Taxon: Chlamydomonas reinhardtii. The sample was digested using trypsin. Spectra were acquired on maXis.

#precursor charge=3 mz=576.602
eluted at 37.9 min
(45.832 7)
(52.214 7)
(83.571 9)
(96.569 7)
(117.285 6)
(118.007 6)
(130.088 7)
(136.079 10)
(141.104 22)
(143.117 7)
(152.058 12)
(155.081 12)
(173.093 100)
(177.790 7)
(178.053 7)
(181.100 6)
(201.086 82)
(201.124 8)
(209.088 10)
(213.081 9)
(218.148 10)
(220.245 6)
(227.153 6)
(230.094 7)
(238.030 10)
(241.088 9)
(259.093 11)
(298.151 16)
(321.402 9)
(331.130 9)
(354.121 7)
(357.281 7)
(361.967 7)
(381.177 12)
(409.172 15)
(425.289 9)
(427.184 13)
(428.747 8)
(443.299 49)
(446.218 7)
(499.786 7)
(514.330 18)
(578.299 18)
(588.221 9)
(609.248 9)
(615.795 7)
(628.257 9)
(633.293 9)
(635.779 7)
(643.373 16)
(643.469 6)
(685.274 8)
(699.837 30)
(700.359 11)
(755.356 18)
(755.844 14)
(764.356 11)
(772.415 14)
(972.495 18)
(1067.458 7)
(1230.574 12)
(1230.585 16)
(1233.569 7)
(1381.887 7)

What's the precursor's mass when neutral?
Neutral mass: 1726.784 Da; formula: (m/z − 1.00728) × 3.

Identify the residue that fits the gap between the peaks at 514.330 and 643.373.
The residue mass of glutamate (E) is 129.043, which matches the gap of 129.043.

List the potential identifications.
AEEPAEEAEEEAPKAK
Estimated confidence: very strong
Other possibilities: none close

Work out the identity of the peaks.
173.093 = a2; 201.086 = b2; 443.299 = y4; 699.837 = y13²⁺; 972.495 = y9; 514.330 = y5; 755.356 = y14-H2O²⁺; 1230.585 = y11; 643.373 = y6; 409.172 = b4-H2O; 755.844 = b14²⁺; 772.415 = y7; 427.184 = b4; 259.093 = int(EE); 764.356 = y14²⁺; 218.148 = y2; 609.248 = b6-H2O; 201.124 = y2-NH3; 130.088 = y1-NH3; 615.795 = y11²⁺

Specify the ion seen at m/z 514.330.
The peak at m/z 514.330 comes from y5, that is, the last 5 residues (APKAK), charge 1+.